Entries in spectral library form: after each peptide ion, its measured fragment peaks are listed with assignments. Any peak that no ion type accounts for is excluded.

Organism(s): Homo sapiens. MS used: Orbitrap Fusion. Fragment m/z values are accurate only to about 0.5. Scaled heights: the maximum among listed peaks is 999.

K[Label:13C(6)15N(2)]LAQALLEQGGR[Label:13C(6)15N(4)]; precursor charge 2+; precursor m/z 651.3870
185.1; I=659 [y1]
242.1; I=261 [y2]
303.2; I=229 [b3-H2O]
427.2; I=250 [y4]
503.4; I=307 [b5-NH3]
556.2; I=285 [y5]
633.5; I=305 [b6]
642.4; I=287 [parent-H2O++]
669.4; I=391 [y6]
670.4; I=194 [y6 13C]
746.4; I=165 [b7]
782.4; I=486 [y7]
853.5; I=715 [y8]
854.4; I=414 [y8 13C]
981.5; I=363 [y9]
982.5; I=173 [y9 13C]
1052.5; I=999 [y10]
1053.5; I=762 [y10 13C]
1165.6; I=500 [y11]
1166.6; I=334 [y11 13C]
How sure: very high, 99%

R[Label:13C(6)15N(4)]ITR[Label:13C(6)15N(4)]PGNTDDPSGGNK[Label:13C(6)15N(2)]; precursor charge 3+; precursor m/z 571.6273
155.0; I=62 [y1]
269.1; I=49 [y2]
326.3; I=31 [y3]
383.2; I=36 [y4]
470.1; I=22 [y5]
516.2; I=174 [b9++ or y15+++]
547.4; I=21 [b4]
549.3; I=43 [y6-H2O]
565.9; I=106 [parent-H2O+++]
567.3; I=175 [y6]
568.2; I=50 [y6 13C]
573.9; I=999 [b10++]
622.4; I=21 [b11++]
665.8; I=55 [b12++]
694.5; I=69 [b13++]
723.1; I=105 [b14++]
780.0; I=94 [b15++]
How sure: very high, 99%

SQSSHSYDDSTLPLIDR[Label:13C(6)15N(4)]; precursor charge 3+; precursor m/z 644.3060
185.1; I=319 [y1]
199.2; I=52 [b2-NH3]
282.1; I=50 [y2-H2O]
300.2; I=49 [y2]
312.3; I=299 [y5++]
389.2; I=52 [b7++]
413.3; I=137 [y3]
526.4; I=184 [y4]
605.4; I=66 [y5-H2O]
614.3; I=177 [b6]
623.4; I=999 [y5]
624.4; I=270 [y5 13C]
736.4; I=83 [y6]
737.5; I=51 [y6 13C]
837.5; I=75 [y7]
892.3; I=70 [b8]
1007.4; I=98 [b9]
1008.4; I=64 [b9 13C]
1076.4; I=66 [b10-H2O]
1177.5; I=127 [b11-H2O]
1178.4; I=110 [b11-H2O 13C]
1195.5; I=50 [b11]
How sure: very high, 99%

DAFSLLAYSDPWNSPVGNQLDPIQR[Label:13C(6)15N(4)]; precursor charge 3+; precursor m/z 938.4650
169.1; I=91 [b2-H2O]
185.1; I=262 [y1]
187.2; I=124 [b2]
313.2; I=103 [y2]
403.2; I=226 [b4-H2O]
421.1; I=98 [b4]
516.3; I=114 [b5-H2O]
523.4; I=999 [y4]
524.4; I=226 [y4 13C]
534.3; I=95 [b5]
638.4; I=144 [y5]
751.4; I=165 [y6]
865.7; I=314 [y15++]
1050.5; I=263 [y9]
1051.6; I=176 [y9 13C]
1149.7; I=134 [y10]
1246.7; I=432 [y11]
1247.7; I=243 [y11 13C]
1333.7; I=154 [y12]
1334.7; I=124 [y12 13C]
1447.7; I=126 [y13]
1448.8; I=97 [y13 13C]
How sure: very high, 98%